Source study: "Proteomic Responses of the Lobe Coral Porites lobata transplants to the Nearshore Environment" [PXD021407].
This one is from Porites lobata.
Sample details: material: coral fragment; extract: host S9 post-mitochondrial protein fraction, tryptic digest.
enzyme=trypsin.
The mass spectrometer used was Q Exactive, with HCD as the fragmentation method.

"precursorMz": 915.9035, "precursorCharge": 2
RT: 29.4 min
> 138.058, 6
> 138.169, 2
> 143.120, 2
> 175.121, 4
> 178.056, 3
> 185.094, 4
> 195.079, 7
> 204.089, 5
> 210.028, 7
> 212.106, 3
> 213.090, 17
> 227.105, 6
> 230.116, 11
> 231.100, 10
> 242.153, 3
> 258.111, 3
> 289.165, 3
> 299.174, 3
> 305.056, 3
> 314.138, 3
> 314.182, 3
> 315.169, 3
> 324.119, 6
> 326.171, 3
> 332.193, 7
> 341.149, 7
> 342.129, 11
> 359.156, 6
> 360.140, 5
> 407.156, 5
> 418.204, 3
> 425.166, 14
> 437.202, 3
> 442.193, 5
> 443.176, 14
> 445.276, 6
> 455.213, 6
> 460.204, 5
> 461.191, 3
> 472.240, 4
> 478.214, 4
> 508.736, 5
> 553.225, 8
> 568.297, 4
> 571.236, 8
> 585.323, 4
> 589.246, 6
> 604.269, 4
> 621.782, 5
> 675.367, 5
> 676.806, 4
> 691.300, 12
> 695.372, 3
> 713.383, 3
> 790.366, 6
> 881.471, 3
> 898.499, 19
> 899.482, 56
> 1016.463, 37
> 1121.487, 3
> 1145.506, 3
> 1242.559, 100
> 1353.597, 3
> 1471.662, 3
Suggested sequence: ETETQPEPEVSGEENR
Assignment confidence: 0.99
Theoretical neutral mass: 1829.7915 Da; Intensity explained: 54%; Cleavages seen: 12 of 15; Source protein: Cytoplasmic dynein 1 intermediate chain 2 (PLOB_00026561, A0ABN8RW28); Protein's organism: Porites lobata; Precursor neutral mass: 1829.792 Da
Explained peaks:
y1	175.121
y2	289.165
y3	418.204
y5	604.269
y6	691.300
y7	790.366
y9	1016.463
y9 2+	508.736
y10	1145.506
y11	1242.559
y11 2+	621.782
y13	1471.662
b2	231.100
b3	360.140
b4	461.191
b5	589.246
y12-NH3	1353.597
y12-H2O 2+	676.806
b2-H2O	213.090
b3-H2O	342.129
b4-H2O	443.176
b5-H2O	571.236
PEV internal	326.171
ETQ internal	359.156
EPEV internal	455.213
TETQ internal	460.204